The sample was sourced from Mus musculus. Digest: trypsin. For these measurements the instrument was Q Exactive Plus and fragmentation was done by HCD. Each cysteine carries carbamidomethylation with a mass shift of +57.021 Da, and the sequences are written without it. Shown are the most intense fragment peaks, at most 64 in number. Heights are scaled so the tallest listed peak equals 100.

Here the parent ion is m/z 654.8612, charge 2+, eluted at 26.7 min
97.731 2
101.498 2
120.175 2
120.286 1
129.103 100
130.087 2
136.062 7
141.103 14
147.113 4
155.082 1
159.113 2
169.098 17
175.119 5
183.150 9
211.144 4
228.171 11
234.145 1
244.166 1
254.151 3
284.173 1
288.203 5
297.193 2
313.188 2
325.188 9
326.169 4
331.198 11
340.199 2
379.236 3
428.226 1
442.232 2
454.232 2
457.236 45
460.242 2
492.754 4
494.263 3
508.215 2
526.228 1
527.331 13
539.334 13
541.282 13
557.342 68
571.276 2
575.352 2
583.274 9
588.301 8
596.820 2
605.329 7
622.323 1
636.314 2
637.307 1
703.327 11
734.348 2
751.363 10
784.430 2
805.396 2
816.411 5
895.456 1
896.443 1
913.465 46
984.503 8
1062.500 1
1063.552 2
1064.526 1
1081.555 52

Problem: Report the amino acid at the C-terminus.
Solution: Lysine [K].

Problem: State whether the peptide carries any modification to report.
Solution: Negative.

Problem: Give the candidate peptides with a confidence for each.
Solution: VKPAPIDQEPSK (99%)

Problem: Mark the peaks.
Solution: [(129.10, "y1-H2O"), (1081.56, "y10"), (913.47, "y8"), (457.24, "y8++"), (169.10, "int. PA"), (141.10, "int. PA-CO"), (541.28, "y10++"), (331.20, "y3"), (703.33, "y6"), (228.17, "b2"), (583.27, "int. PIDQE"), (588.30, "y5"), (984.50, "y9"), (605.33, "y11++"), (816.41, "y7"), (492.75, "y9++"), (211.14, "b2-NH3"), (147.11, "y1"), (494.26, "int. PAPID"), (379.24, "b4-NH3"), (571.28, "y5-NH3"), (454.23, "int. PIDQ"), (130.09, "y1-NH3"), (1063.55, "y10-H2O"), (460.24, "y4"), (297.19, "int. KPA"), (442.23, "y4-H2O"), (313.19, "y3-H2O"), (596.82, "y11-NH3++"), (622.32, "int. PAPIDQ"), (895.46, "y8-H2O"), (234.15, "y2"), (896.44, "y8-NH3"), (1064.53, "y10-NH3")]